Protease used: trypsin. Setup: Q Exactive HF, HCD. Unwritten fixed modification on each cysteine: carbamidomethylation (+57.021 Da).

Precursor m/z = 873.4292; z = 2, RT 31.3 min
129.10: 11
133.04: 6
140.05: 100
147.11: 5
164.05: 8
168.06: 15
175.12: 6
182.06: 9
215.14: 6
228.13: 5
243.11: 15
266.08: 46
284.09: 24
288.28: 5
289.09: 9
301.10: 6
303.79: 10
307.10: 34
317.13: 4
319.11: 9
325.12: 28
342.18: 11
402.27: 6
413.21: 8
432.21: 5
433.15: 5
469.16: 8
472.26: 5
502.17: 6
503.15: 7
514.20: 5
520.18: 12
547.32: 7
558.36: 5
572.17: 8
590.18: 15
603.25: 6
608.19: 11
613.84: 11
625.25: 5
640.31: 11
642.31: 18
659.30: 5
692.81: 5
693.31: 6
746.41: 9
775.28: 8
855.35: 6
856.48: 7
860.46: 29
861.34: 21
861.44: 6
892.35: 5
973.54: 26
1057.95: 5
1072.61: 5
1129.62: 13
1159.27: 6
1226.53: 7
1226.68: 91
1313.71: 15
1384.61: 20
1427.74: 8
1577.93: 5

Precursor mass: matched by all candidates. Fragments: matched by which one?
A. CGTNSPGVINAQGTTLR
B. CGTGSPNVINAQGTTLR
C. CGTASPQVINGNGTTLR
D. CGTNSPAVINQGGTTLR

Choice A (CGTNSPGVINAQGTTLR). Matching b and y ions: 14 for A, 8 for B, 4 for C and 10 for D.

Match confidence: high
Ions assigned: a1 (133.04) | y1 (175.12) | b3-H2O (301.10) | b3 (319.11) | b4 (433.15) | b5-H2O (502.17) | b5-NH3 (503.15) | b5 (520.18) | y5 (547.32) | y12++ (613.84) | y7 (746.41) | y8 (860.46) | y9 (973.54) | y10 (1072.61) | y11 (1129.62) | y12 (1226.68) | y13 (1313.71) | y14 (1427.74)